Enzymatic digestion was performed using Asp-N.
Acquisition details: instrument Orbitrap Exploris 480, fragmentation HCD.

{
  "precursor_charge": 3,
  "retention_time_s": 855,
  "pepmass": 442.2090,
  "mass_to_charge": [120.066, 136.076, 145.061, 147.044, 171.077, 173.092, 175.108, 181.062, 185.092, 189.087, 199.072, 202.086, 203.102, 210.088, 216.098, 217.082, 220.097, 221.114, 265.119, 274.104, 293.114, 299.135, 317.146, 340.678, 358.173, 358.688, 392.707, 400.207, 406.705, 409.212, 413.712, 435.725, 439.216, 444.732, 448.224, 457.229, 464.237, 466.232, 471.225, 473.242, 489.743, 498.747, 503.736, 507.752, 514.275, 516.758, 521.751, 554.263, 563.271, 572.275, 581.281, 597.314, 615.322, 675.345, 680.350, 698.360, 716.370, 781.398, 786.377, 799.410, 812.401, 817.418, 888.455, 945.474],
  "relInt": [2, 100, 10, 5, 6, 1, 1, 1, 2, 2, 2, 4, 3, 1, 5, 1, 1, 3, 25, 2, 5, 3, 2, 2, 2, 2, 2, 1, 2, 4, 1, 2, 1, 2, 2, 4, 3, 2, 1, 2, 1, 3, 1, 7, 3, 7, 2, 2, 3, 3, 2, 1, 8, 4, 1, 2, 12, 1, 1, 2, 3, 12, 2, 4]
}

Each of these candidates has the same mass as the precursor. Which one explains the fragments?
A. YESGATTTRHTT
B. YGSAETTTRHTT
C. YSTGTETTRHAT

Option A. How many b and y ions match? 16 for A, 10 for B and 2 for C.

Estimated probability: 0.99
Interpreted peaks:
120.066,y1
136.076,immonium Y
145.061,int(SG)
173.092,int(AT)
189.087,int(ES-28)
199.072,int(ES-18)
203.102,y2-18
216.098,int(SGA)
217.082,int(ES)
221.114,y2
265.119,a2
274.104,int(ESG)
293.114,b2
317.146,int(SGAT)
358.173,y3
358.688,y6^2+
400.207,y7-18^2+
409.212,y7^2+
435.725,y8-18^2+
444.732,y8^2+
464.237,y9-18^2+
473.242,y9^2+
507.752,y10-18^2+
514.275,y4
516.758,y10^2+
572.275,y11-18^2+
581.281,y11^2+
597.314,y5-18
615.322,y5
698.360,y6-18
716.370,y6
799.410,y7-18
817.418,y7
888.455,y8
945.474,y9